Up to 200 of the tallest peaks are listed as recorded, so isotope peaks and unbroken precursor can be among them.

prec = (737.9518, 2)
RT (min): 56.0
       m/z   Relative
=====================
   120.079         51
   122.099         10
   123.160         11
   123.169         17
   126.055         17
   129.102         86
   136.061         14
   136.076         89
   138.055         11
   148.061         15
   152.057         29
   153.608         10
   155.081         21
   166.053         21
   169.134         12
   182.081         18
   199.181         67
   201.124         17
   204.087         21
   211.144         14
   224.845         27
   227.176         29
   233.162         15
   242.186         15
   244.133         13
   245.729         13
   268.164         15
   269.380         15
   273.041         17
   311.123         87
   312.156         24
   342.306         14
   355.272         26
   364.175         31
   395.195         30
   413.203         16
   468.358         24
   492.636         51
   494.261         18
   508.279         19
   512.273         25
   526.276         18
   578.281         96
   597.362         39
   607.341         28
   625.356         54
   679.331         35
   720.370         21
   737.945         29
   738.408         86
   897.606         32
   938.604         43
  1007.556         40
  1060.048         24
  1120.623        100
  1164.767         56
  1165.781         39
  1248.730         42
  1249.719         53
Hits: {"ILKLSKLTPGLYE": "99%"}
Monoisotopic mass: 1473.8807 Da
Error: +5.7 ppm
Explained intensity: 44%
Bonds covered: 7 of 12
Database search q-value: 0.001
Source protein: Dyslexia-associated protein KIAA0319-like protein (KIAA0319L, Q8IZA0)
Protein positions: 366-378
Taxon: Homo sapiens
Measured neutral mass: 1473.889 Da
Peak annotations: Imm-Y (136.076) | y1 (148.061) | internal PG (155.081) | a2 (199.181) | internal LS (201.124) | b2 (227.176) | internal LK (242.186) | internal PGL (268.164) | y2 (311.123) | b3 (355.272) | b4 (468.358) | y5 (578.281) | y6 (679.331) | prec^2+ (737.945) | b8 (897.606) | y9 (1007.556) | y10 (1120.623) | b11 (1164.767) | y11 (1248.730)

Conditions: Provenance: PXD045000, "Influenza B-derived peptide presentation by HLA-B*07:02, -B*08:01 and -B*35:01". The sample was sourced from Homo sapiens. Sample details: strain: C1R.B*35:01; material: B-lymphoblastoid cells; genotype: transfected with HLA-B*35:01; treatment: uninfected; extract: HLA class I peptides immunopurified with W6/32 antibody; fraction: pool 5. Keep in mind that nobody digested this sample with a protease before measuring it. Acquisition was done on Q Exactive.